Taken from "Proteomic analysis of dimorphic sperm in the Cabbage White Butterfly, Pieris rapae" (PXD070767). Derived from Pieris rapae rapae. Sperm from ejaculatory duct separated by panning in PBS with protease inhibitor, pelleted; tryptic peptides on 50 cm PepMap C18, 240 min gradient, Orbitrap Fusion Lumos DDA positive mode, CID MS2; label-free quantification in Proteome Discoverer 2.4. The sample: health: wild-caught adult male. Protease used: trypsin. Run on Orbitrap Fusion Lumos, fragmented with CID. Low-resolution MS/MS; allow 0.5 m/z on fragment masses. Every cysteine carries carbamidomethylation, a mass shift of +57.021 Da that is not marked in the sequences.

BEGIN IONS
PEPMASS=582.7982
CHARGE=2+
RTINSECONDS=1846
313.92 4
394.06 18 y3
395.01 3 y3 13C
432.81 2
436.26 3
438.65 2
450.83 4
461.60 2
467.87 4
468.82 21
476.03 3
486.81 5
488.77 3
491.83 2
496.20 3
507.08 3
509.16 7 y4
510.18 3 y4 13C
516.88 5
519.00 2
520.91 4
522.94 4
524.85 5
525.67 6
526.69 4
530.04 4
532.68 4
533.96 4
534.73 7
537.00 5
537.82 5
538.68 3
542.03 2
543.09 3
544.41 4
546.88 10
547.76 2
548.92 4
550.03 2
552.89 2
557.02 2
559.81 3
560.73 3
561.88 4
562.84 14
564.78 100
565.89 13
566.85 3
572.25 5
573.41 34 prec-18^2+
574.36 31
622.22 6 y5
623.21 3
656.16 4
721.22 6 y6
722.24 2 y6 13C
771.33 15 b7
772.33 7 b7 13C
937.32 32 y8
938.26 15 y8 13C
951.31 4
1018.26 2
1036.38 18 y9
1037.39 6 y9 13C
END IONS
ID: KVSEVIDSCK [99%]
Chemical formula: C48H85N13O18S
Theoretical neutral mass: 1163.5856 Da
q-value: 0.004
Neutral mass: 1163.582 Da